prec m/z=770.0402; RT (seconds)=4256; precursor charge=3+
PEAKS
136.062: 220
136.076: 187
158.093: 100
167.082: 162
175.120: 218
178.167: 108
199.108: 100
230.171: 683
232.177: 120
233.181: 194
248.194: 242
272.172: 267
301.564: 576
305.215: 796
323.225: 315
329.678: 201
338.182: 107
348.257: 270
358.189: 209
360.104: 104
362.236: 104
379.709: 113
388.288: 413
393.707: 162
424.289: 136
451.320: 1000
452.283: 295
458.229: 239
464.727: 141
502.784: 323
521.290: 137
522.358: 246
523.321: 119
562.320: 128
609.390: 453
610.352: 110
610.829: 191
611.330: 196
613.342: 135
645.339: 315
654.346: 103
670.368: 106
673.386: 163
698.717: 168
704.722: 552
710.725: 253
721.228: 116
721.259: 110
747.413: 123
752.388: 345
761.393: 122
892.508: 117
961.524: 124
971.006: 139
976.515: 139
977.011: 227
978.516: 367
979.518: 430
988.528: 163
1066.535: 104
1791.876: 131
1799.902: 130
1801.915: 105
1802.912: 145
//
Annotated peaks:
* 451.32 = y1+ +K(tmtpro)
* 522.36 = y2+ +A
* 452.28 = b1+ +(tmtpro)-F
* 523.32 = b2+ +A
* 610.35 = b3+ +S
* 747.41 = b4+ +H
* 502.78 = b6++ +TR
* 892.51 = y6-H3PO4+
* 610.83 = b8-H3PO4++
* 654.35 = b9-H3PO4++
* 761.39 = b11-H3PO4++
* 424.29 = a1+
* 305.22 = cleaved tag
* 611.33 = b8-H3PO4++ 13C
Leading candidate: (tmtpro)-FASHTRFS(ph)SVDS(ph)AK(tmtpro) - low, 60% / (tmtpro)-FASHTRFS(ph)S(ph)VDSAK(tmtpro) - very low, 35%
Protein match: E3 ubiquitin-protein ligase HECW1 (Hecw1, Q8K4P8)
Location: 710-723
Measured neutral mass: 2307.099 Da

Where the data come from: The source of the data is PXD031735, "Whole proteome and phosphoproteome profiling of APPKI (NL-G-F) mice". This sample is of Mus musculus origin. Sample details: material: brain. Cleaved with trypsin. Spectra from Q Exactive HF, fragmentation method HCD.